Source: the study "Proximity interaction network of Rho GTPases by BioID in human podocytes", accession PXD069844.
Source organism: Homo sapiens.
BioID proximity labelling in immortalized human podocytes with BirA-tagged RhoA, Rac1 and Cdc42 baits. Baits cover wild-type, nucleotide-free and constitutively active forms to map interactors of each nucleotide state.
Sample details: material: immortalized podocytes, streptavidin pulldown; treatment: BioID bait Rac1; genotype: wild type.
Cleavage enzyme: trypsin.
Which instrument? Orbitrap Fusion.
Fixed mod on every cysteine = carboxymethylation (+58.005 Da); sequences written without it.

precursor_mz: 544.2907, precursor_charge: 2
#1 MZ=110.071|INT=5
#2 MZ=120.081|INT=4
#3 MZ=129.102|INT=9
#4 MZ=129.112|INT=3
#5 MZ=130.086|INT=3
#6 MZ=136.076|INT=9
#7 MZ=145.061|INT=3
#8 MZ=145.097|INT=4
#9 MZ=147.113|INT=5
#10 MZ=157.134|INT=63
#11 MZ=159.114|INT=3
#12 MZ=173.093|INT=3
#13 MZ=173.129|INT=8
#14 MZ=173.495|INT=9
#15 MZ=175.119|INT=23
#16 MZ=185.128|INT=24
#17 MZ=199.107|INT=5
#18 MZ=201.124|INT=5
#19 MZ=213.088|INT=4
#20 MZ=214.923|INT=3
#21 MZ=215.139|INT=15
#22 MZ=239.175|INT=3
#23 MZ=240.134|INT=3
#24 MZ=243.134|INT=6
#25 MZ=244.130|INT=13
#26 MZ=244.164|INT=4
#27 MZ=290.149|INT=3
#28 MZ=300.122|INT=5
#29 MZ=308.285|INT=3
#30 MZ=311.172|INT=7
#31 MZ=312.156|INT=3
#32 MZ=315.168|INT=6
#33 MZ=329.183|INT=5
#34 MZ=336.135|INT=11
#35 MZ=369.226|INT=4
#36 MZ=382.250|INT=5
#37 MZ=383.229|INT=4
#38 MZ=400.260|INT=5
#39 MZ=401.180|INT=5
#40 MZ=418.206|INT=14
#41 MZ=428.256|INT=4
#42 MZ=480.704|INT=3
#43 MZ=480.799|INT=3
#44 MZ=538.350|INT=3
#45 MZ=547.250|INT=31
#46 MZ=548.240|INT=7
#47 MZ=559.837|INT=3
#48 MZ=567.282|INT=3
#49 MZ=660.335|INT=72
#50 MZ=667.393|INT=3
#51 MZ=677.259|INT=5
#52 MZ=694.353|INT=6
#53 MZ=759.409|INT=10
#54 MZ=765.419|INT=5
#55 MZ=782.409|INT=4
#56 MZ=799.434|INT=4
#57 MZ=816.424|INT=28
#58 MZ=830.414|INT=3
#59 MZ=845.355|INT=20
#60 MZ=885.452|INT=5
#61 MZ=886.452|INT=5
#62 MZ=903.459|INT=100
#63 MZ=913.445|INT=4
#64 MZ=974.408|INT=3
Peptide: ALSGVLEQDR
Estimated confidence: 0.99
Modifications: none | Chemical formula: C45H78N14O17 | Protein: HBS1-like protein (HBS1L, Q9Y450) | Location: 115-124 | Residues the ladder does not order: A1-L2
Peak identities:
#1 MZ=110.071|INT=5 "n/a"
#2 MZ=120.081|INT=4 "n/a"
#3 MZ=129.102|INT=9 "n/a"
#4 MZ=129.112|INT=3 "n/a"
#5 MZ=130.086|INT=3 "n/a"
#6 MZ=136.076|INT=9 "n/a"
#7 MZ=145.061|INT=3 "int(SG)"
#8 MZ=145.097|INT=4 "n/a"
#9 MZ=147.113|INT=5 "n/a"
#10 MZ=157.134|INT=63 "a2"
#11 MZ=159.114|INT=3 "n/a"
#12 MZ=173.093|INT=3 "n/a"
#13 MZ=173.129|INT=8 "int(LS-28)"
#14 MZ=173.495|INT=9 "n/a"
#15 MZ=175.119|INT=23 "y1"
#16 MZ=185.128|INT=24 "b2"
#17 MZ=199.107|INT=5 "n/a"
#18 MZ=201.124|INT=5 "int(LS)"
#19 MZ=213.088|INT=4 "n/a"
#20 MZ=214.923|INT=3 "n/a"
#21 MZ=215.139|INT=15 "int(LE-28)"
#22 MZ=239.175|INT=3 "n/a"
#23 MZ=240.134|INT=3 "n/a"
#24 MZ=243.134|INT=6 "int(LE)"
#25 MZ=244.130|INT=13 "int(SGV)"
#26 MZ=244.164|INT=4 "a3"
#27 MZ=290.149|INT=3 "y2"
#28 MZ=300.122|INT=5 "n/a"
#29 MZ=308.285|INT=3 "n/a"
#30 MZ=311.172|INT=7 "b4-18"
#31 MZ=312.156|INT=3 "n/a"
#32 MZ=315.168|INT=6 "n/a"
#33 MZ=329.183|INT=5 "b4"
#34 MZ=336.135|INT=11 "n/a"
#35 MZ=369.226|INT=4 "n/a"
#36 MZ=382.250|INT=5 "n/a"
#37 MZ=383.229|INT=4 "n/a"
#38 MZ=400.260|INT=5 "a5"
#39 MZ=401.180|INT=5 "y3-17"
#40 MZ=418.206|INT=14 "y3"
#41 MZ=428.256|INT=4 "b5"
#42 MZ=480.704|INT=3 "n/a"
#43 MZ=480.799|INT=3 "n/a"
#44 MZ=538.350|INT=3 "n/a"
#45 MZ=547.250|INT=31 "y4"
#46 MZ=548.240|INT=7 "n/a"
#47 MZ=559.837|INT=3 "n/a"
#48 MZ=567.282|INT=3 "n/a"
#49 MZ=660.335|INT=72 "y5"
#50 MZ=667.393|INT=3 "n/a"
#51 MZ=677.259|INT=5 "n/a"
#52 MZ=694.353|INT=6 "n/a"
#53 MZ=759.409|INT=10 "y6"
#54 MZ=765.419|INT=5 "n/a"
#55 MZ=782.409|INT=4 "n/a"
#56 MZ=799.434|INT=4 "n/a"
#57 MZ=816.424|INT=28 "y7"
#58 MZ=830.414|INT=3 "n/a"
#59 MZ=845.355|INT=20 "n/a"
#60 MZ=885.452|INT=5 "y8-18"
#61 MZ=886.452|INT=5 "y8-18 13C"
#62 MZ=903.459|INT=100 "y8"
#63 MZ=913.445|INT=4 "n/a"
#64 MZ=974.408|INT=3 "n/a"